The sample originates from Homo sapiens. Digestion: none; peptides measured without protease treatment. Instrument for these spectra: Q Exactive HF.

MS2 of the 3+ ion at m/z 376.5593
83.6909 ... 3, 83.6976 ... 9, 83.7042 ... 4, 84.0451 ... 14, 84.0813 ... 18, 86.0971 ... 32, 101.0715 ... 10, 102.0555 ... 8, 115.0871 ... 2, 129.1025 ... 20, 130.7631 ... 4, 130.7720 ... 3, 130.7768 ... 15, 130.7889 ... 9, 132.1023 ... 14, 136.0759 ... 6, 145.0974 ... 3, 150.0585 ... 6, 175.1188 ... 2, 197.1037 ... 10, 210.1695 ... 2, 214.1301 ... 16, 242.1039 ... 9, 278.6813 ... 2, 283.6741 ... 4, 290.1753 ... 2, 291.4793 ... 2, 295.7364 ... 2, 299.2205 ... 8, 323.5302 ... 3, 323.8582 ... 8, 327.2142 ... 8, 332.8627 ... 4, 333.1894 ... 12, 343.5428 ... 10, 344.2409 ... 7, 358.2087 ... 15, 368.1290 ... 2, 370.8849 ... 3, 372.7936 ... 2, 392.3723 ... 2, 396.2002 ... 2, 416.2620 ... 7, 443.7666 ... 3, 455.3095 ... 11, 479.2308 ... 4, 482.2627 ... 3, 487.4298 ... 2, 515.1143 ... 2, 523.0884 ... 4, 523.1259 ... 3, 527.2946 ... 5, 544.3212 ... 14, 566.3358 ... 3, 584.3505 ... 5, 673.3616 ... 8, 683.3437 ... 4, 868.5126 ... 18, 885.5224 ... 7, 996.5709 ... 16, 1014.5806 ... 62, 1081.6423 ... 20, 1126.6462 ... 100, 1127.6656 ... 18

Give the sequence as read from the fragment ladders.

The precursor at m/z 376.5593, charge 3+, has a neutral mass of 1126.656 Da.

y ions read from the C-terminal end; the starting point is water plus a proton (19.018):
y1 132.1023: +113.0845 = L/I
y3 416.2620: +284.1597 = maybe Q + R; order not shown
y4 544.3212: +128.0592 = Q
y5 673.3616: +129.0404 = E
From the last y ion to the intact peptide (MH+): 454.30 = a stretch of undetermined residues

b-ion series, N-terminus onward, starting at 1.007 (a proton):
b2 214.1301: +213.1228 = maybe G + R, or N + V; order not shown
b3 327.2142: +113.0841 = L/I
b4 455.3095: +128.0953 = K
b5 584.3505: +129.0410 = E
b7 868.5126: +284.1621 = maybe Q + R; order not shown
b8 996.5709: +128.0583 = Q
From the last b ion up to MH+ less water: 113.08 = L/I

Joining the ladders at b 868.5126 and y 416.2620: 156.10 = R

Result: <gap 213.1228>LKEQRQL, incomplete where a mass is shown. L stands for leucine or isoleucine, which have the same mass.

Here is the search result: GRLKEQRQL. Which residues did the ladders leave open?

- GR: calculated 213.123, observed 213.1228
Total: 1126.657 Da calculated, 1126.656 Da from the precursor.

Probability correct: 99%
Peaks accounted for:
- 86.0971: immonium L/I
- 868.5126: b7+
- 1127.6656: precursor+
- 84.0813: immonium K-NH3
- 214.1301: b2+
- 996.5709: b8+
- 84.0451: immonium E-H2O
- 544.3212: y4+
- 132.1023: y1+
- 455.3095: b4+
- 197.1037: b2-NH3+
- 101.0715: immonium Q
- 673.3616: y5+
- 102.0555: immonium E
- 327.2142: b3+
- 299.2205: a3+
- 416.2620: y3+
- 584.3505: b5+
- 527.2946: y4-NH3+
- 283.6741: b5-H2O++
- 370.8849: precursor-NH3+++
- 566.3358: b5-H2O+